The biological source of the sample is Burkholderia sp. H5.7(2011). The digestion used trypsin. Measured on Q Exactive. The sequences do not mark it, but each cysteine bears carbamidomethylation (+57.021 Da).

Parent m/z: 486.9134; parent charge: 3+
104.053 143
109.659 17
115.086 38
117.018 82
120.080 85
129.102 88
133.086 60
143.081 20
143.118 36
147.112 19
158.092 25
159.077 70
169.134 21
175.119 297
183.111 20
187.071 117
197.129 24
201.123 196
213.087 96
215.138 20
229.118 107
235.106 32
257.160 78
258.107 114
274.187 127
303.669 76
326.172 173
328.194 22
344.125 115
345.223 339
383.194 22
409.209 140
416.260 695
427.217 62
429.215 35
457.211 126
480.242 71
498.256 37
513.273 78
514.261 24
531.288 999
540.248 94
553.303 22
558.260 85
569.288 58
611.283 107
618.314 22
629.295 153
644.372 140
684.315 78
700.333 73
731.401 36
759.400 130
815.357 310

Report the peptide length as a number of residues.
The peptide is 14 residues long.

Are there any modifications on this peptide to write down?
None to report.

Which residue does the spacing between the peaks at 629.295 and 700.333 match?
gap=71.038; residue=alanine (A); residue mass=71.037

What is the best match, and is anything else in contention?
MPDLTAADLDAAVR (confidence 99%)

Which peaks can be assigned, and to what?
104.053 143 imm. M
109.659 17 ?
115.086 38 int(AA-28)
117.018 82 ?
120.080 85 ?
129.102 88 ?
133.086 60 ?
143.081 20 int(AA)
143.118 36 ?
147.112 19 ?
158.092 25 y1-17
159.077 70 int(AD-28)
169.134 21 ?
175.119 297 y1
183.111 20 ?
187.071 117 int(AD)
197.129 24 int(LT-18)
201.123 196 int(DL-28)
213.087 96 int(PD)
215.138 20 int(LT)
229.118 107 int(DL)
235.106 32 ?
257.160 78 y2-17
258.107 114 int(AAD)
274.187 127 y2
303.669 76 ?
326.172 173 int(PDL)
328.194 22 y3-17
344.125 115 b3
345.223 339 y3
383.194 22 ?
409.209 140 ?
416.260 695 y4
427.217 62 int(PDLT)
429.215 35 a4
457.211 126 b4
480.242 71 ?
498.256 37 int(PDLTA)
513.273 78 y5-18
514.261 24 y5-17
531.288 999 y5
540.248 94 b5-18
553.303 22 ?
558.260 85 b5
569.288 58 int(PDLTAA)
611.283 107 b6-18
618.314 22 ?
629.295 153 b6
644.372 140 y6
684.315 78 ?
700.333 73 b7
731.401 36 ?
759.400 130 y7
815.357 310 b8

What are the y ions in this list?
y1, y2, y3, y4, y5, y6 and y7.

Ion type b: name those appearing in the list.
b3, b4, b5, b6, b7 and b8.

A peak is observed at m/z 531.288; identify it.
Peak m/z 531.288 -> y5: the last 5 residues (DAAVR), charge 1+.